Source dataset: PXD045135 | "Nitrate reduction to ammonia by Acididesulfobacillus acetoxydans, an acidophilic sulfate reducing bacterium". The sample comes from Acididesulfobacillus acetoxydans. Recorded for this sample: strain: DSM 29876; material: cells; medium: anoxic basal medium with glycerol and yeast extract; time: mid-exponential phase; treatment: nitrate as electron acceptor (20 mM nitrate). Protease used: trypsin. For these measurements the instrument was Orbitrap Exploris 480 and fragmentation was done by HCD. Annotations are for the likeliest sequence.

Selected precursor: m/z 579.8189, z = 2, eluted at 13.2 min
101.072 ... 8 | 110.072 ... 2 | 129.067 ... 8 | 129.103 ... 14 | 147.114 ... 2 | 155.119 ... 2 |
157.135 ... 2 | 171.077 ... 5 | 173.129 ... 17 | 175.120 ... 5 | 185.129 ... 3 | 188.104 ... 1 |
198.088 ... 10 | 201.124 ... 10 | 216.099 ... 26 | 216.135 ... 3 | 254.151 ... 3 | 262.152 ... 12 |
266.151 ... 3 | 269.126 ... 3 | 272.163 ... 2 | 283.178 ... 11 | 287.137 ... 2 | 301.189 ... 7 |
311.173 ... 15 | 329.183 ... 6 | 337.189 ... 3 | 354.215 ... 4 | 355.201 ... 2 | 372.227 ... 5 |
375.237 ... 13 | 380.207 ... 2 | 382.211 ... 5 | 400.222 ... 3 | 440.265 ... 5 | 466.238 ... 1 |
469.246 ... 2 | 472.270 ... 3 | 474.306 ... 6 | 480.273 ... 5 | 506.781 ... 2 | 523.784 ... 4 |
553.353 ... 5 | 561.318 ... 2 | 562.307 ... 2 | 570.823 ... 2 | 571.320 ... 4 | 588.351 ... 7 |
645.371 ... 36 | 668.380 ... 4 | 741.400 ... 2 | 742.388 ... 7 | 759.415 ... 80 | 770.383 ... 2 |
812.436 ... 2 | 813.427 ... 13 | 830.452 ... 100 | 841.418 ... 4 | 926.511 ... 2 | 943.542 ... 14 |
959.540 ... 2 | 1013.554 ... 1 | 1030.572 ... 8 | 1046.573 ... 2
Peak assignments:
y(1) 147.114
y(7) 759.415
y(8) 830.452
y(10) 1030.572
b(3) 329.183
b(4) 400.222
y(1)-H2O 129.103
y(2)-NH3 201.124
y(7)-H2O 741.400
y(7)-NH3 742.388
y(8)-H2O 812.436
y(8)-NH3 813.427
y(10)-NH3 1013.554
y(10)-H2O²⁺ 506.781
b(3)-H2O 311.173
b(4)-H2O 382.211
a(1) 101.072
a(3) 301.189
prec-H2O²⁺ 570.823
prec-NH3²⁺ 571.320
int(AL-CO) 157.135
int(AL) 185.129
Proposed sequence: QTVAALLEDAK
Reliability: outside chance, 35%
Next best: none
Neutral mass: 1157.623 Da